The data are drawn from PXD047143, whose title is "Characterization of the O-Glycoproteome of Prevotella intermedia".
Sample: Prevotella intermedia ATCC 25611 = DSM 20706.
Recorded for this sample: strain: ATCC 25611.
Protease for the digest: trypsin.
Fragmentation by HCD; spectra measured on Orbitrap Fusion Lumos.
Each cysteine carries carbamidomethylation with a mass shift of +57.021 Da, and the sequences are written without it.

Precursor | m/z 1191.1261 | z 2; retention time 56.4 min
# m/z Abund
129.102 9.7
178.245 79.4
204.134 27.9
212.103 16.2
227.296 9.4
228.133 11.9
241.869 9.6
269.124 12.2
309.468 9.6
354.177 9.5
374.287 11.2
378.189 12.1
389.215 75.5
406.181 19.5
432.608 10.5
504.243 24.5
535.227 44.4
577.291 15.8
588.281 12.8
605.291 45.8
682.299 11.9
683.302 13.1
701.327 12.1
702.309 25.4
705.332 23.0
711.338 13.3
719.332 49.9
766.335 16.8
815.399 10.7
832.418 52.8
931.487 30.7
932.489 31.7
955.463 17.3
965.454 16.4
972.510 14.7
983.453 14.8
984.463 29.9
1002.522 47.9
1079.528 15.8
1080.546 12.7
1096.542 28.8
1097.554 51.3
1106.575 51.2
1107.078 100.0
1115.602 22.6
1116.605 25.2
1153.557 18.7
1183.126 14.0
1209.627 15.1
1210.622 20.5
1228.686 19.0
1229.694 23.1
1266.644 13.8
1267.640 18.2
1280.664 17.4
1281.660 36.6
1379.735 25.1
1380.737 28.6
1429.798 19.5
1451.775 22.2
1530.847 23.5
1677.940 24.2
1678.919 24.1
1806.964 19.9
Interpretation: GIPNGHEFTSLLLAVLNTDGQGK, firm
Monoisotopic mass: 2380.2387 Da; Error: -0.4 ppm; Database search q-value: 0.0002
Peak labels: 204.134 (y2), 389.215 (y4), 504.243 (y5), 605.291 (y6), 719.332 (y7), 832.418 (y8), 931.487 (y9), 1002.522 (y10), 1115.602 (y11), 1228.686 (y12), 705.332 (b7), 1153.557 (b11), 577.291 (b11(2+)), 1266.644 (b12), 1379.735 (b13), 129.102 (y1-H2O), 701.327 (y7-H2O), 702.309 (y7-NH3), 815.399 (y8-NH3), 1097.554 (y21-NH3(2+)), 269.124 (int PNG), 406.181 (int PNGH), 535.227 (int PNGHE), 682.299 (int PNGHEF), 932.489 (y9 13C), 1116.605 (y11 13C), 1229.694 (y12 13C), 1267.640 (b12 13C), 1380.737 (b13 13C)